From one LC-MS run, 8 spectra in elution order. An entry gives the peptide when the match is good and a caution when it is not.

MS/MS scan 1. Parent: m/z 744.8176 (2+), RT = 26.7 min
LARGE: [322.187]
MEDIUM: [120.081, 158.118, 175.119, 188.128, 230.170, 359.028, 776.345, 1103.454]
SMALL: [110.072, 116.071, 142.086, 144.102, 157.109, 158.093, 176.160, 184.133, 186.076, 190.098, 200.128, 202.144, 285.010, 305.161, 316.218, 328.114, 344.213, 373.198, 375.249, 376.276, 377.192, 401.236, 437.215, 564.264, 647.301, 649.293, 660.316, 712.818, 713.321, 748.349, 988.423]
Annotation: 175.12 y1, 322.19 y2, 437.22 y3, 649.29 y5, 344.21 b1, 401.24 b2, 564.26 b3, 157.11 y1-H2O, 158.09 y1-NH3, 305.16 y2-NH3, 647.30 b4-CH4SO, 776.35 b5-CH4SO, 988.42 b7-CH4SO, 1103.45 b8-CH4SO, 316.22 a1, 712.82 parent-CH4SO++, 328.11 internal PDD, 120.08 Imm-F, 230.17 intact tag, 713.32 parent-CH4SO++ 13C
Leading candidate: (tmt)-NGM(diox)M(ox)EPDDFR
Posterior probability: 90%

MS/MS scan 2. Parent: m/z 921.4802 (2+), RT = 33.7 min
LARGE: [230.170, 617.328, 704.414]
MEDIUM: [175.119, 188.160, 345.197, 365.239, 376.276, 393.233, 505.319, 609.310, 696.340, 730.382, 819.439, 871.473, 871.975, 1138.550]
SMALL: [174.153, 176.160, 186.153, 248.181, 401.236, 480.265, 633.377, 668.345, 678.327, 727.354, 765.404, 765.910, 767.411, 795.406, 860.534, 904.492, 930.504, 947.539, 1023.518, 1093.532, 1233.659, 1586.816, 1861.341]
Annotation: 376.28 y1, 505.32 y2, 633.38 y3, 704.41 y4, 819.44 y5, 1233.66 y8, 617.33 y8++, 393.23 b1, 480.27 b2, 609.31 b3, 696.34 b4, 795.41 b5, 1023.52 b6, 1138.55 b7, 678.33 b4-H2O, 365.24 a1, 668.35 a4, 767.41 a5, 230.17 intact tag
Leading candidate: (tmt)-YSESVK(succ)DAQEK(tmt)
Posterior probability: 90%

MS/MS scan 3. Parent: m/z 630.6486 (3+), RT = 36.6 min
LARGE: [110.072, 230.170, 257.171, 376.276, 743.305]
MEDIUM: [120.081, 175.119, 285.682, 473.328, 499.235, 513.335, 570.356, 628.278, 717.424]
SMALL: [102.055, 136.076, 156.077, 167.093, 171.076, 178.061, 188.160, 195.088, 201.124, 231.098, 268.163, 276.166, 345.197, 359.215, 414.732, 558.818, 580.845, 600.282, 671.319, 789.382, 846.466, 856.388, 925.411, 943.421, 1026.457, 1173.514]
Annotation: 376.28 y1, 513.34 y2, 257.17 y2++, 570.36 y3, 285.68 y3++, 717.42 y4, 359.22 y4++, 846.47 y5, 499.24 b3, 628.28 b4, 743.31 b5, 856.39 b6, 943.42 b7, 1173.51 b9, 414.73 y5-H2O++, 925.41 b7-H2O, 1026.46 b8-H2O, 600.28 a4, 167.09 internal GH-CO, 195.09 internal GH, 201.12 internal IS, 231.10 internal TE, 102.06 Imm-E, 110.07 Imm-H, 120.08 Imm-F, 230.17 intact tag
Leading candidate: (tmt)-GD(-h2o)DEDISTEFGHK(tmt)
Posterior probability: 45%
Other possibilities: (tmt)-GDD(-h2o)EDISTEFGHK(tmt) (45%)

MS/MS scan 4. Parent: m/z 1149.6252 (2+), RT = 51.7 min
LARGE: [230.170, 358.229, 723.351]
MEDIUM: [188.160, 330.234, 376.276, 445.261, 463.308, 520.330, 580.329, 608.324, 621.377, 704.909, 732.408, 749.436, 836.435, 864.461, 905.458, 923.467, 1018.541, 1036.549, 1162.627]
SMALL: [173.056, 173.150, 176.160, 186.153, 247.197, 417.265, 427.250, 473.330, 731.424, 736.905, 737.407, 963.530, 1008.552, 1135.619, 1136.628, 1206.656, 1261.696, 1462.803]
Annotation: 376.28 y1, 463.31 y2, 520.33 y3, 621.38 y4, 749.44 y5, 864.46 y6, 963.53 y7, 1162.63 y9, 1261.70 y10, 358.23 b1, 445.26 b2, 608.32 b3, 723.35 b4, 836.44 b5, 923.47 b6, 1036.55 b7, 1135.62 b8, 1206.66 b9, 731.42 y5-H2O, 732.41 y5-NH3, 427.25 b2-H2O, 905.46 b6-H2O, 1018.54 b7-H2O, 330.23 a1, 417.27 a2, 580.33 a3, 1008.55 a7, 230.17 intact tag, 1136.63 b8 13C
Leading candidate: (tmt)-QSYDISIVAQVDQTGSK(tmt) isolated at M+1
Posterior probability: 99%

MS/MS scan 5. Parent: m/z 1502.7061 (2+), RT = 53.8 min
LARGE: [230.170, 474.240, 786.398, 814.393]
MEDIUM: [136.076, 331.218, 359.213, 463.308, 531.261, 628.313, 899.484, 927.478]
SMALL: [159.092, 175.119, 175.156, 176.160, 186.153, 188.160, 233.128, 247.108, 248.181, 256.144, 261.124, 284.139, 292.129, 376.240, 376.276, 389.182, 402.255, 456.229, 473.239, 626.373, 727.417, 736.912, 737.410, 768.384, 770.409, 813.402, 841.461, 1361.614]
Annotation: 376.28 y1, 463.31 y2, 626.37 y3, 727.42 y4, 841.46 y5, 1361.61 y10, 359.21 b1, 474.24 b2, 531.26 b3, 628.31 b4, 814.39 b5, 927.48 b6, 456.23 b2-H2O, 331.22 a1, 786.40 a5, 899.48 a6, 233.13 internal PY-CO, 256.14 internal PW-CO, 261.12 internal PY, 284.14 internal PW, 292.13 internal YQ, 389.18 internal PYQ, 136.08 Imm-Y, 159.09 Imm-W, 230.17 intact tag
Leading candidate: (tmt)-EDGPWIPYQYYSGSC(cam)ENTYSK(tmt) isolated at M+2
Posterior probability: 99%

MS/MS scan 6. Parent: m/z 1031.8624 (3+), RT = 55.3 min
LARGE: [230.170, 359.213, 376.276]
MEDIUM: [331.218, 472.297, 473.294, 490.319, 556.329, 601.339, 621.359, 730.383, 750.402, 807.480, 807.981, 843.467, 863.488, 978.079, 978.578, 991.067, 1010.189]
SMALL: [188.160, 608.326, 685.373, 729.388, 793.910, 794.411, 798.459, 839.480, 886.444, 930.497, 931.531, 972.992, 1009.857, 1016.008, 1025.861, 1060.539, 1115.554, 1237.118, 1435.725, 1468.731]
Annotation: 376.28 y1, 490.32 y2, 621.36 y3, 750.40 y4, 863.49 y5, 359.21 b1, 472.30 b2, 601.34 b3, 730.38 b4, 843.47 b5, 930.50 b6, 608.33 b8++, 729.39 b10++, 793.91 b11++, 886.44 b14++, 1016.01 b17++, 1115.55 b19++, 473.29 y2-NH3, 331.22 a1, 1025.86 parent-NH3+++, 230.17 intact tag, 794.41 b11++ 13C
Leading candidate: (tmt)-ELEEISERLEEAGGATSAQIEMNK(tmt) isolated at M+1
Posterior probability: 70%
Other possibilities: (tmt)-ELEEISERLEEAGGATSAQ(deam)IEMNK(tmt) (15%)

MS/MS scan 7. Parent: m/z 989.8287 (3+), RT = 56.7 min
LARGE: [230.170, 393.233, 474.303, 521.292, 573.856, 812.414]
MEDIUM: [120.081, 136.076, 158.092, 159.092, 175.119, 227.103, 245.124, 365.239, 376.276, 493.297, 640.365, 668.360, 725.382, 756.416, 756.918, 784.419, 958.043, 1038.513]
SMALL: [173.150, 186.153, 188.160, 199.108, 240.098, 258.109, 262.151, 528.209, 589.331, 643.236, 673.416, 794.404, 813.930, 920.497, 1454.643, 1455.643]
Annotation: 175.12 y1, 262.15 y2, 474.30 y4, 589.33 y5, 573.86 y8++, 756.42 y11++, 813.93 y12++, 393.23 b1, 521.29 b2, 668.36 b3, 725.38 b4, 812.41 b5, 1038.51 b7, 1454.64 b10, 158.09 y1-NH3, 245.12 y2-NH3, 794.40 b5-H2O, 365.24 a1, 493.30 a2, 640.37 a3, 784.42 a5, 199.11 internal PE-CO, 227.10 internal PE, 528.21 internal PEWD, 643.24 internal PEWDD, 120.08 Imm-F, 136.08 Imm-Y, 159.09 Imm-W, 230.17 intact tag, 756.92 y11++ 13C, 1455.64 b10 13C
Leading candidate: (tmt)-YQFGSPEWDDYSDTVK(tmt)DLVSR isolated at M+2
Posterior probability: 99%

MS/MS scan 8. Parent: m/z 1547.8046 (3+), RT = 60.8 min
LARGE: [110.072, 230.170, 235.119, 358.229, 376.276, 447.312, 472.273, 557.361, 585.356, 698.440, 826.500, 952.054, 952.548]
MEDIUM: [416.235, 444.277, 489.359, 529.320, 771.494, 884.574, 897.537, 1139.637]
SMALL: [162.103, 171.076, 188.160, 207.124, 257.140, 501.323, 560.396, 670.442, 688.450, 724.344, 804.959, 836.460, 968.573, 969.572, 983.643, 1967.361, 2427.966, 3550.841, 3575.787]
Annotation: 376.28 y1, 447.31 y2, 560.40 y3, 688.45 y4, 836.46 y12++, 358.23 b1, 472.27 b2, 585.36 b3, 698.44 b4, 826.50 b5, 897.54 b6, 968.57 b7, 1139.64 b9, 670.44 y4-H2O, 771.49 y5-CH4SO, 884.57 y6-CH4SO, 983.64 y7-CH4SO, 444.28 a2, 557.36 a3, 207.12 internal PH-CO, 235.12 internal PH, 724.34 internal PHFQDV, 110.07 Imm-H, 230.17 intact tag, 969.57 b7 13C
Leading candidate: (tmt)-QNLLQAAGNVGQASGELLQQIGESDTDPHFQDVLM(ox)QLAK(tmt) isolated at M+3
Posterior probability: 80%
Other possibilities: other (20%)

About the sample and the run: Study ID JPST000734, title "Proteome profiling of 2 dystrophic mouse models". Sample species: Mus musculus. Proteolytic enzyme: trypsin. The peptide ions were fragmented by HCD; the mass spectrometer was Q Exactive.